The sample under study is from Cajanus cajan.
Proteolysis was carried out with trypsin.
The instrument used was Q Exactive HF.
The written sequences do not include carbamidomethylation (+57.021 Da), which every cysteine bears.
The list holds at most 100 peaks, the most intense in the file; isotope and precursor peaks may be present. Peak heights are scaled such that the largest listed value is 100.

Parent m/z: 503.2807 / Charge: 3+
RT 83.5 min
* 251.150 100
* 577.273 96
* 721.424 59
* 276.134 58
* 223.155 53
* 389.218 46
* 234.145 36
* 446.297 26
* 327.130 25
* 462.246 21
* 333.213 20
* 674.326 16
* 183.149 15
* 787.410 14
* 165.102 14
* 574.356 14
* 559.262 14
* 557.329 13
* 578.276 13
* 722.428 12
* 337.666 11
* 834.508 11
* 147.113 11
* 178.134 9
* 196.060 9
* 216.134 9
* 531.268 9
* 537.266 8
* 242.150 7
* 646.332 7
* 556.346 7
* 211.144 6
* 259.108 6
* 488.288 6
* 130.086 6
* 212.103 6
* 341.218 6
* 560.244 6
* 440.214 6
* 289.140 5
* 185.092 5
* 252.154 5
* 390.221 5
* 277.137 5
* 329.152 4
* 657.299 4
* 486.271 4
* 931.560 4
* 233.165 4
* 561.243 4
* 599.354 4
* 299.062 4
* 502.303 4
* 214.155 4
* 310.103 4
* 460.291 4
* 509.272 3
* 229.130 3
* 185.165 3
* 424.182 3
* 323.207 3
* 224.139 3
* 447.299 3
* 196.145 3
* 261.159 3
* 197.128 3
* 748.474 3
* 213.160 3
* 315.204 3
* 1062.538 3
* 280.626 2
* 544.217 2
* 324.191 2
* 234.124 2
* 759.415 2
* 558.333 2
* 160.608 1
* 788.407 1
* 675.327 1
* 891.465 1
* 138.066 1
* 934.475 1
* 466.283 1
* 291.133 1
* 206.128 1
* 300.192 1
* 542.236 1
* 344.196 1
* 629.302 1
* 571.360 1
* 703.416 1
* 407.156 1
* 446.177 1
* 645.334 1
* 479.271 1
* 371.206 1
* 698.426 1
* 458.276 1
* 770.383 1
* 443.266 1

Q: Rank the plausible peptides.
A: HLPNDPLFQLVSK - very strong, 99%

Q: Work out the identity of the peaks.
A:
ion	m/z
y1-NH3	130.086
y1	147.113
int(LP-CO)	183.149
int(LV-CO)	185.165
int(LP)	211.144
int(PN)	212.103
int(LV)	213.160
int(QL-CO)	214.155
y2-H2O	216.134
a2	223.155
int(LF-CO)	233.165
y2	234.145
int(QL)	242.150
b2	251.150
b2 M+1	252.154
int(LF)	261.159
int(FQ)	276.134
int(FQ) M+1	277.137
b5-NH3 2+	280.626
b5 2+	289.140
int(LVS)	300.192
y3-H2O	315.204
int(PND)	327.130
b6-NH3 2+	329.152
y3	333.213
b6 2+	337.666
int(QLV)	341.218
int(LFQ)	389.218
int(LFQ) M+1	390.221
int(PNDP)	424.182
int(LPND)	440.214
y4	446.297
y4 M+1	447.299
b4	462.246
y8 2+	466.283
int(PLFQ)	486.271
int(FQLV)	488.288
int(LFQL)	502.303
int(PNDPL)	537.266
y5-H2O	556.346
y5-NH3	557.329
y5-NH3 M+1	558.333
b5-H2O	559.262
b5-NH3	560.244
b5-NH3 M+1	561.243
y5	574.356
b5	577.273
b5 M+1	578.276
int(PLFQL)	599.354
a6	646.332
b6-NH3	657.299
b6	674.326
b6 M+1	675.327
int(PLFQLV)	698.426
y6-H2O	703.416
y6	721.424
y6 M+1	722.428
a7	759.415
b7-NH3	770.383
b7	787.410
b7 M+1	788.407
y7	834.508
y8	931.560
b8	934.475
b9	1062.538

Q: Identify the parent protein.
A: Citrate synthase (KK1_014608, A0A151SWK2), residues 374 to 386.

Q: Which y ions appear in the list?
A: y1, y2, y3, y4, y5, y6, y7 and y8.

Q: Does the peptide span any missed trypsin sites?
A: The peptide contains none.

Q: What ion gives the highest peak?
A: The peak at m/z 251.150 comes from b2, that is, the first 2 residues (HL), charge 1+.